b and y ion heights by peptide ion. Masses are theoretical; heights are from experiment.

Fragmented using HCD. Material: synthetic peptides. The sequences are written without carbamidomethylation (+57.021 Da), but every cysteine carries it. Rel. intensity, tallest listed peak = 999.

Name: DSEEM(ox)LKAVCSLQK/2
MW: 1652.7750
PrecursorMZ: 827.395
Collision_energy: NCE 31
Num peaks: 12
147.113 242 y1
275.171 233 y2
461.151 152 b4
475.287 175 y4
597.323 255 y10^2
635.318 483 y5
721.271 163 b6
769.881 234 y13^2
805.424 999 y7
933.519 480 y8
1019.471 169 b9
1046.603 189 y9

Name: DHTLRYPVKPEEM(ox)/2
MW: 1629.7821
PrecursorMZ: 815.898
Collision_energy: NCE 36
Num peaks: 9
166.053 540 y1
253.093 999 b2
295.096 155 y2
354.141 271 b3
442.225 112 b7^2
521.191 399 y4
623.326 340 b5
758.385 224 y12^2
786.389 212 b6

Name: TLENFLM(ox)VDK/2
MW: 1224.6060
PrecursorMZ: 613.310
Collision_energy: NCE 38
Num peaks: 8
147.113 582 y1
215.139 999 b2
262.140 297 y2
361.208 268 y3
508.244 345 y4
621.328 275 y5
882.439 212 y7
1011.482 186 y8

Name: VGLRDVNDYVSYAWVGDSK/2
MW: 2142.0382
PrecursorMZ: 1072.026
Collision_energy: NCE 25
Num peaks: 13
234.145 998 y2
406.193 982 y4
505.262 263 y5
691.341 687 y6
726.859 247 b13^2
869.448 999 b8
955.458 370 b17^2
1012.473 330 y9
1131.579 671 b10
1274.605 759 y11
1381.675 302 b12
1452.712 799 b13
1909.908 298 b17

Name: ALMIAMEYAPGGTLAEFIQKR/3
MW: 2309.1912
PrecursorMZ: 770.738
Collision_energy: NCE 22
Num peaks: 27
175.119 9 y1
185.128 216 b2
303.214 4 y2
316.169 634 b3
346.216 4 y5^2
429.253 320 b4
500.290 343 b5
544.357 4 y4
581.833 5 y10^2
610.343 10 y11^2
631.331 129 b6
658.870 498 y12^2
691.425 7 y5
694.388 376 y13^2
760.373 121 b7
775.920 660 y14^2
820.468 11 y6
840.441 553 y15^2
891.505 6 y7
905.961 821 y16^2
923.437 49 b8
941.480 999 y17^2
994.474 42 b9
998.022 286 y18^2
1063.542 110 y19^2
1316.732 29 y12
1387.769 5 y13

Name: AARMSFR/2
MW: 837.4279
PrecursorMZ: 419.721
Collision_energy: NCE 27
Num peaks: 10
143.081 390 b2
175.119 910 y1
299.183 279 b3
322.187 117 y2
348.684 132 y5^2
409.219 409 y3
430.223 105 b4
517.255 270 b5
540.260 999 y4
664.324 923 b6

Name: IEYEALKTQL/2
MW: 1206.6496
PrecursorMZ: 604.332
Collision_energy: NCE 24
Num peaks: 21
132.102 73 y1
243.134 871 b2
260.160 41 y2
361.208 42 y3
406.197 138 b3
474.755 44 b8^2
483.269 270 y8^2
489.303 216 y4
535.240 91 b4
538.785 95 b9^2
547.790 55 y9^2
602.387 200 y5
606.277 126 b5
673.424 354 y6
719.361 109 b6
802.467 294 y7
847.456 32 b7
948.504 140 b8
965.530 999 y8
1076.562 101 b9
1094.573 140 y9

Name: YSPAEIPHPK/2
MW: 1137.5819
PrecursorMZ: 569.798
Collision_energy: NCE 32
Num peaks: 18
147.113 11 y1
244.166 176 y2
251.103 95 b2
348.155 4 b3
381.224 24 y3
396.224 7 y7^2
419.193 12 b4
444.751 999 y8^2
478.277 219 y4
488.267 34 y9^2
548.235 6 b5
591.361 86 y5
661.319 6 b6
720.404 201 y6
791.441 197 y7
888.494 263 y8
895.431 7 b8
975.526 27 y9

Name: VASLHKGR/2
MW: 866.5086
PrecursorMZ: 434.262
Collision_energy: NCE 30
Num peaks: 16
171.113 439 b2
175.119 347 y1
232.140 173 y2
249.151 419 y4^2
258.145 227 b3
305.693 137 y5^2
349.209 714 y6^2
360.235 297 y3
371.229 47 b4
384.727 999 y7^2
497.294 729 y4
508.288 69 b5
610.378 267 y5
636.383 55 b6
697.410 838 y6
768.448 323 y7